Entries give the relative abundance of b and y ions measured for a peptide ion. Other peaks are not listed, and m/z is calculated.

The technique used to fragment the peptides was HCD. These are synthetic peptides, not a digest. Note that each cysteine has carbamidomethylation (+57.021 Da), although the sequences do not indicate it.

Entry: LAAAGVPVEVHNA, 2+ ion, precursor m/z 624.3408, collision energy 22
185.128 | 80 "b2+"
256.166 | 130 "b3+"
327.203 | 100 "b4+"
341.157 | 40 "y3+"
383.198 | 30 "y7++"
384.224 | 90 "b5+"
440.225 | 20 "y4+"
483.293 | 519 "b6+"
532.280 | 60 "y11++"
569.268 | 20 "y5+"
765.389 | 999 "y7+"
864.457 | 50 "y8+"
921.479 | 150 "y9+"
992.516 | 60 "y10+"
1063.553 | 50 "y11+"

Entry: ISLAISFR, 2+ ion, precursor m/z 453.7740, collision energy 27
175.119 | 50 "y1+"
201.123 | 380 "b2+"
261.655 | 20 "y4++"
314.207 | 80 "b3+"
322.187 | 30 "y2+"
353.716 | 50 "y6++"
385.245 | 90 "b4+"
409.219 | 300 "y3+"
522.303 | 629 "y4+"
593.341 | 949 "y5+"
706.425 | 899 "y6+"
793.457 | 999 "y7+"

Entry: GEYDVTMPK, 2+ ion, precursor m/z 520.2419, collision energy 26
147.113 | 50 "y1+"
187.071 | 450 "b2+"
244.166 | 430 "y2+"
350.135 | 50 "b3+"
375.206 | 120 "y3+"
427.210 | 300 "y7++"
465.162 | 40 "b4+"
476.254 | 250 "y4+"
564.230 | 30 "b5+"
575.322 | 310 "y5+"
665.278 | 30 "b6+"
690.349 | 579 "y6+"
853.412 | 999 "y7+"

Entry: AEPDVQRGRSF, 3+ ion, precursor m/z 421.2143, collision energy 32
166.086 | 40 "y1+"
201.087 | 130 "b2+"
253.118 | 20 "y2+"
375.704 | 20 "y6++"
409.219 | 90 "y3+"
425.238 | 430 "y7++"
466.241 | 40 "y4+"
482.752 | 370 "y8++"
531.278 | 999 "y9++"
595.799 | 20 "y10++"

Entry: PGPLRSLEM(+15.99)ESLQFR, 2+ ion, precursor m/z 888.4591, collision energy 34
155.081 | 315 "b2+"
175.119 | 999 "y1+"
252.134 | 158 "b3+"
322.187 | 315 "y2+"
365.218 | 105 "b4+"
450.246 | 158 "y3+"
521.319 | 263 "b5+"
563.330 | 158 "y4+"
607.298 | 105 "b11++"
608.352 | 158 "b6+"
650.362 | 683 "y5+"
721.436 | 105 "b7+"
779.405 | 315 "y6+"
839.933 | 105 "y14++"
850.478 | 579 "b8+"
1126.556 | 53 "b10+"
1168.567 | 53 "y9+"
1255.599 | 158 "y10+"

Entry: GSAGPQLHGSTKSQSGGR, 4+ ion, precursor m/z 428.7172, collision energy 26
145.061 | 120 "b2+"
216.098 | 20 "b3+"
273.119 | 20 "b4+"
289.162 | 20 "y3+"
296.146 | 20 "y6++"
360.193 | 20 "y7++"
367.851 | 30 "y11+++"
376.194 | 100 "y4+"
405.546 | 10 "y12+++"
410.717 | 10 "y8++"
448.232 | 30 "y13+++"
454.233 | 30 "y9++"
475.236 | 20 "b15+++"
480.583 | 669 "y14+++"
482.744 | 180 "y10++"
494.243 | 50 "b16+++"
499.590 | 999 "y15+++"
504.252 | 50 "y5+"
523.269 | 609 "y16+++"
551.273 | 290 "y11++"
552.280 | 50 "y17+++"
591.284 | 140 "y6+"
607.815 | 170 "y12++"
671.845 | 50 "y13++"
719.379 | 10 "y7+"
720.371 | 50 "y14++"
748.882 | 20 "y15++"
907.459 | 10 "y9+"
964.481 | 20 "y10+"

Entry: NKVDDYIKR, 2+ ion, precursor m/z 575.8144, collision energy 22
175.119 | 170 "y1+"
243.145 | 420 "b2+"
303.214 | 40 "y2+"
342.214 | 350 "b3+"
457.241 | 130 "b4+"
518.793 | 210 "y8++"
572.267 | 200 "b5+"
579.361 | 250 "y4+"
694.388 | 150 "y5+"
809.415 | 679 "y6+"
848.415 | 60 "b7+"
908.484 | 999 "y7+"
976.510 | 120 "b8+"